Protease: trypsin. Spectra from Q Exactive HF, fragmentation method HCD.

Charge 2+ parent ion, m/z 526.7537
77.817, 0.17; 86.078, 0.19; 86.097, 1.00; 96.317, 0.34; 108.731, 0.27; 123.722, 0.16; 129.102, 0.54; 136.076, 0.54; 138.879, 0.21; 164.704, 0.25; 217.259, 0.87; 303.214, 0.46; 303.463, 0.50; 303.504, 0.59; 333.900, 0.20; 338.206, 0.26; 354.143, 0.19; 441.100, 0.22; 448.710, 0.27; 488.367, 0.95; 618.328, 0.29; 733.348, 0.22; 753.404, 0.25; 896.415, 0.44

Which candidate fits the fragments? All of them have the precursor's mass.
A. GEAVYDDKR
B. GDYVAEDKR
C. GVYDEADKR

C

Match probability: 99%
Peak labels: a2 at 129.10; Imm-Y at 136.08; y2 at 303.21; y7(2+) at 448.71; y5 at 618.33; y6 at 733.35; y7 at 896.42